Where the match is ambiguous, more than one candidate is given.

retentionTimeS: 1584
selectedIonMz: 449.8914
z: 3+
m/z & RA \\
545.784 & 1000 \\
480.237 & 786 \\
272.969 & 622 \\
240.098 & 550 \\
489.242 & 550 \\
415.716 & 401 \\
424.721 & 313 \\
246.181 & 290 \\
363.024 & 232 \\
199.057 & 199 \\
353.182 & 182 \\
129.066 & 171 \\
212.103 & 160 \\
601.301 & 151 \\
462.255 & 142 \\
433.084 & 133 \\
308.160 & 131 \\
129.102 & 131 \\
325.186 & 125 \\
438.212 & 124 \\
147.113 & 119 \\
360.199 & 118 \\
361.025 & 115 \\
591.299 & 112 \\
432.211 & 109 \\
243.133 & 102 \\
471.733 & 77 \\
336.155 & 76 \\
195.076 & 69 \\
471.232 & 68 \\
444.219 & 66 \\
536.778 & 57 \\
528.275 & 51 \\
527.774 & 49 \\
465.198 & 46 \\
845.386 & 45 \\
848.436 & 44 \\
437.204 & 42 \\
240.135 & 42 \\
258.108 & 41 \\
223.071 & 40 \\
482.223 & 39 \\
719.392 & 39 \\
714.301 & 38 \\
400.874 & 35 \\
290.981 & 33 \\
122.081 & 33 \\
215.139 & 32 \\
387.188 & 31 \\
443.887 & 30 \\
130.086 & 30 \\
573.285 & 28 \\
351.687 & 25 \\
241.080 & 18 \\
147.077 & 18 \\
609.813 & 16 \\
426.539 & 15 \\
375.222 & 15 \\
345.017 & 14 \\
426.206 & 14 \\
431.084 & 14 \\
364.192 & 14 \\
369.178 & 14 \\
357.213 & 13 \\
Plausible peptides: {"EQLEEKESEVK": "almost certain"}
Mods: none | Molecular formula: C56H94N14O24 | Mass error: -3.1 ppm | Intensity explained: 65% | From protein: Liprin-beta-1 (PPFIBP1, Q86W92) | Protein positions: 271-281 | Taxon: Homo sapiens | Observed mass: 1346.652 Da | Residues the ladder does not order: none
Ions assigned: 147.11: y(1) | 246.18: y(2) | 375.22: y(3) | 462.26: y(4) | 591.30: y(5) | 719.39: y(6) | 360.20: y(6)^2 | 848.44: y(7) | 424.72: y(7)^2 | 489.24: y(8)^2 | 545.78: y(9)^2 | 364.19: y(9)^3 | 609.81: y(10)^2 | 258.11: b(2) | 129.10: y(1)-18 | 130.09: y(1)-17 | 357.21: y(3)-18 | 573.29: y(5)-18 | 351.69: y(6)-17^2 | 415.72: y(7)-18^2 | 480.24: y(8)-18^2 | 536.78: y(9)-18^2 | 601.30: y(10)-17^2 | 240.10: b(2)-18 | 241.08: b(2)-17 | 353.18: b(3)-18 | 482.22: b(4)-18 | 443.89: precursor-18^3 | 444.22: precursor-17^3 | 215.14: internal LE-28 | 243.13: internal LE | 369.18: internal EEK-18 | 387.19: internal EEK

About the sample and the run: The sample analysed here came from Homo sapiens. Digestion: trypsin. Fragmentation | HCD.